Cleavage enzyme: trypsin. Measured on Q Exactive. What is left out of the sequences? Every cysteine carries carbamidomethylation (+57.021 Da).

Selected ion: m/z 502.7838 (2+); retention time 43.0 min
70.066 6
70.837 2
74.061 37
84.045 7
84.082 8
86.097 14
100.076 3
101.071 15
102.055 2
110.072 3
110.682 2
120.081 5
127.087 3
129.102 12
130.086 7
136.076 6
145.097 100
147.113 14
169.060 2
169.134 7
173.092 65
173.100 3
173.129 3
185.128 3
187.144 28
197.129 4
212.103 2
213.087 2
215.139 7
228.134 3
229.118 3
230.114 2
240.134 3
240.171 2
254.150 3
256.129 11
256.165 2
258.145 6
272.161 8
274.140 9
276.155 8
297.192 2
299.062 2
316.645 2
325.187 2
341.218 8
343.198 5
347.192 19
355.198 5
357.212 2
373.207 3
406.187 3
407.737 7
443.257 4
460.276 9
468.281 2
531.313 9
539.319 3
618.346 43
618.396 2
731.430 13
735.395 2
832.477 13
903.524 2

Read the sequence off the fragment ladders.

Charge 2+ and m/z 502.7838 put the neutral mass of the precursor at 1003.553 Da.

y series, C-terminal end first, starting from the mass of water plus a proton (19.018):
y1 147.113: +128.095 = K
y2 276.155: +129.042 = E
y3 347.192: +71.037 = A
y4 460.276: +113.084 = L/I
y5 531.313: +71.037 = A
y6 618.346: +87.033 = S
y7 731.430: +113.084 = L/I
y8 832.477: +101.047 = T
From the last y ion up to MH+: 172.08 = tentatively A + T, order unknown

b ions in order from the N-terminus, measured from a proton (1.007):
b2 173.092: +172.085 = tentatively A + T, order unknown
b3 274.140: +101.048 = T

Partial sequence: [gap 172.085]TLSALAEK. Mass does not tell L from I, so L stands for either.

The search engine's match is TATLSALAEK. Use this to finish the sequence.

TA accounts for the 172.085 gap (calc. 172.085).
Whole peptide: calculated 1003.555 Da, measured 1003.553.

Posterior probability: 0.99
Matched peaks: y1 = 147.113 | y2 = 276.155 | y3 = 347.192 | y4 = 460.276 | y5 = 531.313 | y6 = 618.346 | y7 = 731.430 | y8 = 832.477 | b2 = 173.092 | b3 = 274.140 | y1-H2O = 129.102 | y1-NH3 = 130.086 | y2-H2O = 258.145 | y7-H2O^2+ = 357.212 | y8-H2O^2+ = 407.737 | b3-H2O = 256.129 | a1 = 74.061 | a2 = 145.097 | int(AL) = 185.128 | int(TL-CO) = 187.144 | int(TL-H2O) = 197.129 | int(TL) = 215.139 | int(LSA-H2O) = 254.150 | int(ALA) = 256.165 | int(LSA) = 272.161 | int(SALA) = 343.198 | int(ATLS) = 373.207 | immonium E-H2O = 84.045 | immonium K-NH3 = 84.082 | immonium L/I = 86.097 | immonium E = 102.055